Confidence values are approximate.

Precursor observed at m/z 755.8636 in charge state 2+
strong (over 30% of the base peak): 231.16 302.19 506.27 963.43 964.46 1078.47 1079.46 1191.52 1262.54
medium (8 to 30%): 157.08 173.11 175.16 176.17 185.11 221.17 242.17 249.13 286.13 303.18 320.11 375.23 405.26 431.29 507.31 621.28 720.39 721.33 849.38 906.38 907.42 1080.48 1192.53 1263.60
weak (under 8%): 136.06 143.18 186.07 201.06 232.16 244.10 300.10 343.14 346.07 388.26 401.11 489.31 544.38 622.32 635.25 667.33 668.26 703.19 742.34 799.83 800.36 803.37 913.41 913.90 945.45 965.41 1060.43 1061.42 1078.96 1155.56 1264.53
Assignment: FTALN[Deamidated]GGEVDMLSR
Reliability: 90%
PTMs: deamidation on N5 | Formula: C64H103N17O23S | Calculated mass: 1509.7133 Da | Precursor mass error: -0.5 ppm | Bond coverage: 11 of 13 | Protein: Extracellular solute-binding protein, family 3 (Tery_1998, Q113S7) | Location: 92-105 | Taxon: Trichodesmium erythraeum | Measured neutral mass: 1509.713 Da | Residues the ladder does not order: F1-T2, L12-S13
Labelled peaks:
175.16 y1
375.23 y3
506.27 y4
621.28 y5
720.39 y6
849.38 y7
906.38 y8
963.43 y9
1078.47 y10
1191.52 y11
1262.54 y12
249.13 b2
320.11 b3
157.08 y1-H2O
244.10 y2-H2O
489.31 y4-NH3
945.45 y9-H2O
1060.43 y10-H2O
231.16 b2-H2O
302.19 b3-H2O
221.17 a2
405.26 a4
507.31 y4 isotope
622.32 y5 isotope
721.33 y6 isotope
907.42 y8 isotope
964.46 y9 isotope
1192.53 y11 isotope
1263.60 y12 isotope

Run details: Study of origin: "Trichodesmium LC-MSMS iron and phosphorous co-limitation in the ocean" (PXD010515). Source species: Trichodesmium erythraeum IMS101. Experimental condition: strain: IMS101. Proteins were digested with trypsin. The peptides were measured on Orbitrap Fusion. Fragment m/z values are accurate only to about 0.5.